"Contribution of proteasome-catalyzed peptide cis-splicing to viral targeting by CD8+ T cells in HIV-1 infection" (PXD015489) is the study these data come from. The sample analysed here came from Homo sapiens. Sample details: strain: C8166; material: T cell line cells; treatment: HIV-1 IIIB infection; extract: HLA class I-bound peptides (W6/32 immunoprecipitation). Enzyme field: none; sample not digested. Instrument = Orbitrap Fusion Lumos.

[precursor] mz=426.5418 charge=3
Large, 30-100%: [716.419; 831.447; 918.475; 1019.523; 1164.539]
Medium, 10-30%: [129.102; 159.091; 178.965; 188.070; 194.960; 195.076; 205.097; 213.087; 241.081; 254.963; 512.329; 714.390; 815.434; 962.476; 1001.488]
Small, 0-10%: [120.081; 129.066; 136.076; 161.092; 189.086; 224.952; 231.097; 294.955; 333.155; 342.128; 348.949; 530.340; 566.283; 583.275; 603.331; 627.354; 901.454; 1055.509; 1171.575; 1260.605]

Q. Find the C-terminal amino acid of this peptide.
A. W, that is, tryptophan.

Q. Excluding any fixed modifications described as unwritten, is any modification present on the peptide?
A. The answer is no.

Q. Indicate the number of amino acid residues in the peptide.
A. 10 residues.

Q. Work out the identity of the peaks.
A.
m/z 205.097: y1
m/z 603.331: y4
m/z 716.419: y5
m/z 831.447: y6
m/z 918.475: y7
m/z 1019.523: y8
m/z 901.454: y7-NH3
m/z 241.081: b2-H2O
m/z 342.128: b3-H2O
m/z 1055.509: b9-H2O
m/z 231.097: a2
m/z 161.092: internal-TS-CO
m/z 189.086: internal-TS
m/z 512.329: internal-LRNK
m/z 159.091: imm(W)

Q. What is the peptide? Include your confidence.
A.
#1 EETSDLRNKW (secure)